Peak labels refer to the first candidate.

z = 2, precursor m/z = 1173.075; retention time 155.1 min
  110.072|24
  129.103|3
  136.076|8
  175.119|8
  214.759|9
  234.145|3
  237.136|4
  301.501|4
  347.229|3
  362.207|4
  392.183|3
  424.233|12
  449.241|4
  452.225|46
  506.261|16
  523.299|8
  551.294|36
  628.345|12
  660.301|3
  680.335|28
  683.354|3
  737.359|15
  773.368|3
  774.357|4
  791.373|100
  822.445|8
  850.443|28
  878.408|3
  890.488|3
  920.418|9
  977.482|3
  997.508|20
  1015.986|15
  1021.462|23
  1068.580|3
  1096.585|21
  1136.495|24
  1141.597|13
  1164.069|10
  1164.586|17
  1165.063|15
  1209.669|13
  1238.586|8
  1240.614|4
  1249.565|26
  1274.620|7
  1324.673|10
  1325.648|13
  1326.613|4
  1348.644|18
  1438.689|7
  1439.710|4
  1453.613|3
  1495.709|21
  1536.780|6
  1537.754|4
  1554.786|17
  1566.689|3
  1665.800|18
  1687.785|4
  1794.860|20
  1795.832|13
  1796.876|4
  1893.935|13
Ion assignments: imm. H = 110.072, y1-H2O = 129.103, int(HV) = 237.136, y3 = 362.207, a4 = 424.233, y4 = 449.241, b4 = 452.225, y5 = 506.261, a5 = 523.299, b5 = 551.294, b6 = 680.335, b7 = 737.359, y8-H2O = 773.368, y8-NH3 = 774.357, y8 = 791.373, a8 = 822.445, b8 = 850.443, y9 = 920.418, b9 = 997.508, y19 2+ = 1015.986, y10 = 1021.462, a10 = 1068.580, b10 = 1096.585, y11 = 1136.495, precursor-H2O 2+ = 1164.069, b11 = 1209.669, y12 = 1249.565, b12 = 1324.673, y13 = 1348.644, y14 = 1495.709, b14-H2O = 1536.780, b14-NH3 = 1537.754, b14 = 1554.786, y16 = 1665.800, y17 = 1794.860, y18 = 1893.935
Rank 1: NSLHVEGLFVIDTEPGMGSSQK
Estimated confidence: very strong
Modified residues: none | Elemental formula: C101H161N27O35S | Calculated mass: 2344.1369 Da | Matched intensity: 78% | Bond coverage: 15 of 21 | Organism: Gallus gallus | Residues the ladder does not order: N1-L3, P15-M17, S20-K22

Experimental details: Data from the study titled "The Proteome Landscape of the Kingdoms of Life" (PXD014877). Experimental condition: organism: Gallus gallus; fraction: high-pH fraction 7. Enzyme used for proteolysis: trypsin. Run on Q Exactive, fragmented with HCD.